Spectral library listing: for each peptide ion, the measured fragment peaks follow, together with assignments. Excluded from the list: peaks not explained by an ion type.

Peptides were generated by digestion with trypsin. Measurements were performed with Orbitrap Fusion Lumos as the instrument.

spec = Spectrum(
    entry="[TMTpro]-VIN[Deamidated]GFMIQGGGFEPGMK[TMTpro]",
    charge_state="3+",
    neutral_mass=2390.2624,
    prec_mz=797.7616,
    ions=[(120.0803,14.45,"immonium F"),(155.0809,2.51,"PG internal"),(186.0865,2.42,"QG internal"),(242.1484,2.91,"IQ internal"),(277.1175,4.31,"FE internal"),(300.1292,3.56,"QGGG internal"),(305.2152,3.63,"cleaved tag"),(368.7201,24.76,"y4(2+)"),(376.2883,4.46,"a1"),(404.2823,12.88,"b1"),(451.3194,31.37,"y1"),(517.3653,8.77,"b2"),(582.3590,14.79,"y2"),(632.3922,15.53,"b3"),(639.3813,22.06,"y3"),(689.4145,22.52,"b4"),(736.4332,100.00,"y4"),(808.4897,11.32,"a5"),(836.4821,62.99,"b5"),(847.4659,8.07,"y5-H2O"),(865.4742,7.83,"y5"),(939.5279,5.86,"a6"),(949.5154,2.83,"b6-H2O"),(967.5222,65.43,"b6"),(1052.6156,2.74,"a7"),(1069.5664,2.46,"y7"),(1080.6058,24.44,"b7"),(1183.6064,7.31,"y9"),(1208.6649,6.55,"b8"),(1311.6602,2.72,"y10")]
)
Reliability: 0.99

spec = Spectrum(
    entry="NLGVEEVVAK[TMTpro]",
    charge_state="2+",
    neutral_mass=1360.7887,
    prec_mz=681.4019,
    ions=[(200.1391,17.79,"a2"),(228.1339,47.97,"b2"),(259.0921,11.21,"EE internal"),(285.1554,47.90,"b3"),(305.2141,8.60,"cleaved tag"),(340.1498,5.76,"VEE-H2O internal"),(356.2289,7.29,"a4"),(358.1603,9.12,"VEE internal"),(367.1977,4.79,"b4-NH3"),(384.2226,9.74,"b4"),(415.1822,6.76,"GVEE internal"),(451.3201,66.26,"y1"),(495.2567,2.97,"b5-H2O"),(496.2391,4.68,"b5-NH3"),(513.2653,4.65,"b5"),(522.3568,100.00,"y2"),(621.4255,93.46,"y3"),(624.3013,2.44,"b6-H2O"),(625.2836,9.28,"b6-NH3"),(642.3097,8.27,"b6"),(720.4938,34.35,"y4"),(724.3491,5.27,"b7-NH3"),(741.3795,3.42,"b7"),(831.5267,3.30,"y5-H2O"),(849.5375,20.26,"y5"),(960.5700,6.57,"y6-H2O"),(978.5795,28.44,"y6"),(1077.6394,2.81,"y7"),(1134.6680,5.20,"y8")]
)
Reliability: 0.99

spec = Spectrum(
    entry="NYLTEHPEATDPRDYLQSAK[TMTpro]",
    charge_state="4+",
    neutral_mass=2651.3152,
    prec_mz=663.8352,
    ions=[(110.0710,9.53,"immonium H"),(136.0752,13.96,"immonium Y"),(249.0977,1.91,"EH-H2O internal"),(250.1179,30.20,"a2"),(267.1084,4.18,"EH internal"),(278.1130,7.05,"b2"),(305.2147,3.35,"cleaved tag"),(350.1465,1.64,"TEH-H2O internal"),(360.2220,3.00,"y4-H2O(2+)"),(368.1554,8.54,"TEH internal"),(369.1875,2.48,"DPR internal"),(391.1965,4.66,"b3"),(451.3192,24.43,"y1"),(481.2392,6.37,"LTEH internal"),(514.2134,7.12,"PEATD internal"),(522.3569,9.72,"y2"),(532.2491,4.95,"PRDY internal"),(591.3765,1.61,"y3-H2O"),(609.3882,16.31,"y3"),(645.3337,8.50,"PRDYL internal"),(682.8792,8.48,"y9-NH3(2+)"),(691.3901,100.00,"y9(2+)"),(720.4208,2.03,"y4-NH3"),(737.4473,2.18,"y4"),(758.3449,1.80,"b6"),(773.3914,5.76,"PRDYLQ internal"),(792.4101,1.97,"y18(3+)"),(834.9478,3.31,"y12(2+)"),(899.4683,3.68,"y13(2+)"),(939.4793,2.30,"y14-NH3(2+)"),(947.9940,23.14,"y14(2+)"),(1271.5525,2.25,"b11"),(1381.7620,1.64,"y9")]
)
Reliability: 0.99